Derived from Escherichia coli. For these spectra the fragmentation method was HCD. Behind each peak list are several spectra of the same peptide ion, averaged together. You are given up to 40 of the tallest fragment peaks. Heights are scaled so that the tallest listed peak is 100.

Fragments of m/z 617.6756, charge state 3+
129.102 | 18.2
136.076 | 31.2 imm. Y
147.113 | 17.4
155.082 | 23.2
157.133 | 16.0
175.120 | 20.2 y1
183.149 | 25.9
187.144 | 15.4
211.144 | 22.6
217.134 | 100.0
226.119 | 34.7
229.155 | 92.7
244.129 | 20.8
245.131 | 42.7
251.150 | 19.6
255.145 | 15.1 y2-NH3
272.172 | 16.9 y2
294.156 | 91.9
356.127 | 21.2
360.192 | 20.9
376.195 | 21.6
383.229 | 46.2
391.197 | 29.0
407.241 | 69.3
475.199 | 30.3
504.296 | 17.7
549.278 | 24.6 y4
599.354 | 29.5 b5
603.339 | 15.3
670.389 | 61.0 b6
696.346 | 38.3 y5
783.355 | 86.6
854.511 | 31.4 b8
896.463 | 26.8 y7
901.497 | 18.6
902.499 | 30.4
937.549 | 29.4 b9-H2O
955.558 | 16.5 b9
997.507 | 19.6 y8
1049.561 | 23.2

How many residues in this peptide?
It contains 16 residues.

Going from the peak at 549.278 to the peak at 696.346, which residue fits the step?
The spacing of 147.068 matches phenylalanine (F), whose residue mass is 147.068.

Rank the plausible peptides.
TRILDALATLSFNYPR
Confidence: 99%

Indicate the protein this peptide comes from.
Membrane-bound lytic murein transglycosylase B (mltB, P41052), residues 172 to 187.